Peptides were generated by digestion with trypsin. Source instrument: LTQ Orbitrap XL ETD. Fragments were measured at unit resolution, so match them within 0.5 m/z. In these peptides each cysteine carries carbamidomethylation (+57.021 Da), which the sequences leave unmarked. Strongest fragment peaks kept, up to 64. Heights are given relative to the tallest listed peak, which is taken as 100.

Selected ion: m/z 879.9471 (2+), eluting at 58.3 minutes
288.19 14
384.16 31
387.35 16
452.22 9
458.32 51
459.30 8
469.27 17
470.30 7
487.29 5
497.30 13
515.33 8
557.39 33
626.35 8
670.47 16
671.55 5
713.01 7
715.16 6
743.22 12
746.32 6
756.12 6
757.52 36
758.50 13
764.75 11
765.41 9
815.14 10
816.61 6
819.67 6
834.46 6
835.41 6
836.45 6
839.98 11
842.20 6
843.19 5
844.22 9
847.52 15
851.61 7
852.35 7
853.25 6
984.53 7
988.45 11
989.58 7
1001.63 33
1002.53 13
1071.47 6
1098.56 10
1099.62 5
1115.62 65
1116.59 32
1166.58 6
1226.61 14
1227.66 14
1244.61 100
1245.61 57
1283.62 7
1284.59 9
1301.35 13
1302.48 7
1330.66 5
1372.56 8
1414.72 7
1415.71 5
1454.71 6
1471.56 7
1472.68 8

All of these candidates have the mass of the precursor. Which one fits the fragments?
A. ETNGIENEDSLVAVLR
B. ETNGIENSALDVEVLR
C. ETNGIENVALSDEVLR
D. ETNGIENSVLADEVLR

ETNGIENEDSLVAVLR (A).

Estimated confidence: 99%
Peak assignments:
m/z 288.19: y2 +LR
m/z 387.35: y3 +V
m/z 458.32: y4 +A
m/z 557.39: y5 +V
m/z 670.47: y6 +L
m/z 757.52: y7 +S
m/z 1001.63: y9 +ED
m/z 1115.62: y10 +N
m/z 1244.61: y11 +E
m/z 1414.72: y13 +GI
m/z 515.33: b5
m/z 1372.56: b13
m/z 1471.56: b14 +V
m/z 1098.56: y10-17
m/z 1226.61: y11-18
m/z 384.16: b4-18
m/z 497.30: b5-18
m/z 626.35: b6-18
m/z 1071.47: b10-18
m/z 1283.62: b12-18
m/z 1284.59: b12-17
m/z 1454.71: b14-17
m/z 487.29: a5
m/z 459.30: y4 iso1
m/z 671.55: y6 iso1
m/z 758.50: y7 iso1
m/z 1002.53: y9 iso1
m/z 1099.62: y10-17 iso1
m/z 1116.59: y10 iso1
m/z 1245.61: y11 iso1
m/z 1415.71: y13 iso1
m/z 1472.68: b14 iso1